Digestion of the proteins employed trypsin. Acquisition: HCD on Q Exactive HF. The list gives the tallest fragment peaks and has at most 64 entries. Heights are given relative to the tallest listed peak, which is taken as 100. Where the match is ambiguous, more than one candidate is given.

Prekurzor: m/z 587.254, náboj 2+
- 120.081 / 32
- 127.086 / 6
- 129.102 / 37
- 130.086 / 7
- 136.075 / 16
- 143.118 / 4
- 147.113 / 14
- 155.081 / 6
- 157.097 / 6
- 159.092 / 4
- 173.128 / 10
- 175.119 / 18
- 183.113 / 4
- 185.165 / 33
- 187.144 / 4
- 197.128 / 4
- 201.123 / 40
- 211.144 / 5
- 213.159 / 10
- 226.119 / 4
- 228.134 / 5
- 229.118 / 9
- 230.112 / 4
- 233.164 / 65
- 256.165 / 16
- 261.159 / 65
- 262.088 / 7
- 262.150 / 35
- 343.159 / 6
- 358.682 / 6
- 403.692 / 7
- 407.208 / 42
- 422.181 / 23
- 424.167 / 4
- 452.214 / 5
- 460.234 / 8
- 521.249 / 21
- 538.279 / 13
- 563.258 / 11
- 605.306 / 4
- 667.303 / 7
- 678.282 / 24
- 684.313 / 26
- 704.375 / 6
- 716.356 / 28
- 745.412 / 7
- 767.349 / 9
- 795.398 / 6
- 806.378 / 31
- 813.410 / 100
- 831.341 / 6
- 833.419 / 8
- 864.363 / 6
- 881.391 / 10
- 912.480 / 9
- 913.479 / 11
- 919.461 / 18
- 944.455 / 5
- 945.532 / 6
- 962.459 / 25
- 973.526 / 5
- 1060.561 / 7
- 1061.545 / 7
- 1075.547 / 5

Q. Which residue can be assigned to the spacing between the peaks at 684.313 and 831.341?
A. With a residue mass of 147.035, methionine (M) with oxidation matches the gap of 147.028.

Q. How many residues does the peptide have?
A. The peptide has 9 residues.

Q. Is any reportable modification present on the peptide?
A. Yes - oxidation on M4 and carbamidomethylation on C8.

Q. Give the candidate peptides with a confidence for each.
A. DLNM(+15.99)YVSC(+57.02)R [99%]

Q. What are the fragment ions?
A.
  175.119 y1
  422.181 y3
  521.249 y4
  684.313 y5
  831.341 y6
  229.118 b2
  343.159 b3
  767.349 y6-CH4SO
  881.391 y7-CH4SO
  201.123 a2
  136.075 imm(Y)

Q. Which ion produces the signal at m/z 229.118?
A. That's b2 at m/z 229.118, in other words the first 2 residues (DL), charge 1+.

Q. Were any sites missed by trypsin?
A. No.